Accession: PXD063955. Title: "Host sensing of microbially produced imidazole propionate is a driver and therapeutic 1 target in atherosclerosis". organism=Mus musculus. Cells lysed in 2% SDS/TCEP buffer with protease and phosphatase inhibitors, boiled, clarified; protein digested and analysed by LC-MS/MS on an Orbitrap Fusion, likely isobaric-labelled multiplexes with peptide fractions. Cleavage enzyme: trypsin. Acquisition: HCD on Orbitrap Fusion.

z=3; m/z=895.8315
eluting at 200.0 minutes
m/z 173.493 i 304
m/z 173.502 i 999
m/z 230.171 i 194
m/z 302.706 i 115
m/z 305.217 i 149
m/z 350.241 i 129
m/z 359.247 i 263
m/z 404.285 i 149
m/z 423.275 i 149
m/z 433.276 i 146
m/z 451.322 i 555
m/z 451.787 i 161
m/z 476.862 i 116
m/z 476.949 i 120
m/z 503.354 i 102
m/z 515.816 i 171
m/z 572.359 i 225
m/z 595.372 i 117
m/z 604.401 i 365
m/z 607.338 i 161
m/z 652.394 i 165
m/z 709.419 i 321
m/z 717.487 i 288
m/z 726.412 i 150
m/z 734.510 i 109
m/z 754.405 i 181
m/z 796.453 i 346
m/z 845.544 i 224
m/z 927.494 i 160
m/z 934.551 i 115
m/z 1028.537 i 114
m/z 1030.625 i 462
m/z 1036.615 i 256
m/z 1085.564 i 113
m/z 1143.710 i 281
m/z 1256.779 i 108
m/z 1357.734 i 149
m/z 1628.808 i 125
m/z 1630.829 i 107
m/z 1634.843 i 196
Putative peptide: [TMTpro]-VVTLQGQIIEQSGTMSGGGSK[TMTpro]
Confidence: 99%
Mods: a TMTpro tag on the N-terminus and a TMTpro tag on K21
Theoretical neutral mass: 2684.4664 Da
Mass error: +2.3 ppm
Explained intensity: 46%
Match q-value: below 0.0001
Organism: Mus musculus
Measured neutral mass: 2684.473 Da
Order taken from the database: G6-Q7, E10-S12, G19-S20
Labelled peaks:
m/z 173.493 i 304 id ?
m/z 173.502 i 999 id ?
m/z 230.171 i 194 id ?
m/z 302.706 i 115 id ?
m/z 305.217 i 149 id tag ion
m/z 350.241 i 129 id ?
m/z 359.247 i 263 id ?
m/z 404.285 i 149 id b1
m/z 423.275 i 149 id ?
m/z 433.276 i 146 id ?
m/z 451.322 i 555 id y1
m/z 451.787 i 161 id ?
m/z 476.862 i 116 id ?
m/z 476.949 i 120 id ?
m/z 503.354 i 102 id b2
m/z 515.816 i 171 id ?
m/z 572.359 i 225 id ?
m/z 595.372 i 117 id y3
m/z 604.401 i 365 id b3
m/z 607.338 i 161 id ?
m/z 652.394 i 165 id y4
m/z 709.419 i 321 id y5
m/z 717.487 i 288 id b4
m/z 726.412 i 150 id ?
m/z 734.510 i 109 id ?
m/z 754.405 i 181 id ?
m/z 796.453 i 346 id y6
m/z 845.544 i 224 id b5
m/z 927.494 i 160 id y7
m/z 934.551 i 115 id ?
m/z 1028.537 i 114 id y8
m/z 1030.625 i 462 id b7
m/z 1036.615 i 256 id ?
m/z 1085.564 i 113 id y9
m/z 1143.710 i 281 id b8
m/z 1256.779 i 108 id b9
m/z 1357.734 i 149 id ?
m/z 1628.808 i 125 id ?
m/z 1630.829 i 107 id ?
m/z 1634.843 i 196 id ?